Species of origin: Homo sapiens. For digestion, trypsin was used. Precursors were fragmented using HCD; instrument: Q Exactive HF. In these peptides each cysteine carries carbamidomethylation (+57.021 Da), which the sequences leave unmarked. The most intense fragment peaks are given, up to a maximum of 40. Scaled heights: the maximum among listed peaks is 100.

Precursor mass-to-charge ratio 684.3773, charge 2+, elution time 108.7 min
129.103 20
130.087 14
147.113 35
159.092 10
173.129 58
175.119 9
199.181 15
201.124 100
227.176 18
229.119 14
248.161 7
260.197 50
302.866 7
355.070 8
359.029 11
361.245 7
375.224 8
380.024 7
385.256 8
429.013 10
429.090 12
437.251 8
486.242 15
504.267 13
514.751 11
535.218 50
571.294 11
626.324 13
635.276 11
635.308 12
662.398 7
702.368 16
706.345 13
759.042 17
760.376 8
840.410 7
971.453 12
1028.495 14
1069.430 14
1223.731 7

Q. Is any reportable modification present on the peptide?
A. Yes, it bears phosphorylation on T10.

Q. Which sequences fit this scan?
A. LLLGPGGPPT[Phospho]PLR
Estimated confidence: 99%

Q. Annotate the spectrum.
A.
y1 +R: 175.119
y3 +PL: 385.256
y6 +PPT[Phospho]: 760.376
y9^2+ +PGG: 486.242
y10 +G: 1028.495
y10^2+: 514.751
y11^2+ +L: 571.294
b2 +LL: 227.176
y6-H3PO4: 662.398
y9-H3PO4^2+: 437.251
a2: 199.181

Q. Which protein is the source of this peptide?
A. Protein shisa-7 (SHISA7, A6NL88), residues 454 to 466.

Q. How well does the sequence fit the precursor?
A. m/z (calc) = 684.3760; error = +1.9 ppm.